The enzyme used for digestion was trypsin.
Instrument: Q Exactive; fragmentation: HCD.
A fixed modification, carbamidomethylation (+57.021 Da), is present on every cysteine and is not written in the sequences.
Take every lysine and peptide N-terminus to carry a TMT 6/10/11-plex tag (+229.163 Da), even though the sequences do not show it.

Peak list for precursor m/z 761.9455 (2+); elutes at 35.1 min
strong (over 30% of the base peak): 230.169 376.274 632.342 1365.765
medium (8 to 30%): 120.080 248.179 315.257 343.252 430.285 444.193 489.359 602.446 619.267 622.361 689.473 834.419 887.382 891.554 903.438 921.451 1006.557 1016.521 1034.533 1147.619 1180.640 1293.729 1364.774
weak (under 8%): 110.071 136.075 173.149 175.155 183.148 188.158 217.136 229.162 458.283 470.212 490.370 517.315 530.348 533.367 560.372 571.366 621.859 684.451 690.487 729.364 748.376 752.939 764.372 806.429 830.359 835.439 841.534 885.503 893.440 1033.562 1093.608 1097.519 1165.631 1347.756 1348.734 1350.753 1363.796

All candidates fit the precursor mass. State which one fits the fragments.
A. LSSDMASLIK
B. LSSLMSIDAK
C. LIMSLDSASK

A
Matched fragment ions of the b and y series: 15 for A, 8 for B and 4 for C.

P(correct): 99%
Ion assignments:
- intact tag, 230.169
- a1, 315.257
- b1, 343.252
- y1, 376.274
- b2, 430.285
- y2, 489.359
- y2 M+1, 490.370
- b3, 517.315
- y3, 602.446
- b4, 632.342
- y4, 689.473
- y4 M+1, 690.487
- p-H2O++, 752.939
- a6, 806.429
- b6, 834.419
- y6, 891.554
- b7-H2O, 903.438
- b7, 921.451
- b8-H2O, 1016.521
- b8, 1034.533
- y8, 1093.608
- b9, 1147.619
- y9, 1180.640